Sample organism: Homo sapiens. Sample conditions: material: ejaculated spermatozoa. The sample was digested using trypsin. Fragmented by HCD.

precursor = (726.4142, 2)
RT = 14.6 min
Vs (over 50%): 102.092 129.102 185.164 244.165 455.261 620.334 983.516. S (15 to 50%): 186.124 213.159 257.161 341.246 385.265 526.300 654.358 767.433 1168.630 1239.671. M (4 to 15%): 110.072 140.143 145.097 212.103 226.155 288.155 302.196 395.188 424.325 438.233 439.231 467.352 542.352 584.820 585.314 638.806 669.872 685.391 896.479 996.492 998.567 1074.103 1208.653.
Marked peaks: 129.10 y1-H2O | 185.16 a2 | 186.12 internal GK | 212.10 internal PN | 213.16 b2 | 226.16 y2-H2O | 244.17 y2 | 257.16 internal AGK | 438.23 y4-NH3 | 455.26 y4 | 526.30 y5 | 584.82 y11 2+ | 620.33 y12 2+ | 654.36 y6 | 669.87 y13 2+ | 685.39 b7 | 767.43 y7 | 896.48 y8 | 983.52 y9 | 1168.63 y11 | 1208.65 b12 | 1239.67 y12
Best candidate: LVAGKSQ(deam)IQAPNPK (prob. 99%)
PTMs: deamidation on Q7; Formula: C64H110N18O20; Bonds covered: 10 of 13; Protein: Semenogelin-1 (SEMG1, P04279); Observed mass: 1450.814 Da